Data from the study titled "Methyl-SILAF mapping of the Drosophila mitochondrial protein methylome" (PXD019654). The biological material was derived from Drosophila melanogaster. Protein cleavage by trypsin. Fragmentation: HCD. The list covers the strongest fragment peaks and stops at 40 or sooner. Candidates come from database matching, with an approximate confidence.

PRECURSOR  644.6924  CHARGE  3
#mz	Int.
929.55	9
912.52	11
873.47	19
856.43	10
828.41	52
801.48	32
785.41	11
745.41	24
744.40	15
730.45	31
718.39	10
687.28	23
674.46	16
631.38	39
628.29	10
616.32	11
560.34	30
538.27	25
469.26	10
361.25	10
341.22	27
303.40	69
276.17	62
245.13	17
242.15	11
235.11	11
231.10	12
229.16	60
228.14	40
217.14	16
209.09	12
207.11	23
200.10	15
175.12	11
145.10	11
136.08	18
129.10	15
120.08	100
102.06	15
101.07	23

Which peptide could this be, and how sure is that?
  LNLLSEDFAQAVAAQLTK, very likely, 90%

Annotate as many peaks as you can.
101.07 [Imm-Q] | 102.06 [Imm-E] | 120.08 [Imm-F] | 129.10 [y1-H2O+] | 228.14 [b2+] | 242.15 [internal AVA] | 341.22 [b3+] | 361.25 [y3+] | 560.34 [y5+] | 631.38 [y6+] | 730.45 [y7+] | 785.41 [b7+] | 801.48 [y8+] | 912.52 [y9-NH3+] | 929.55 [y9+]

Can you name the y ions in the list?
y3, y5, y6, y7, y8 and y9.

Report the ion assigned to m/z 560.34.
The ion observed at m/z 560.34 is y5+. It represents the last 5 residues (AQLTK), charge 1+.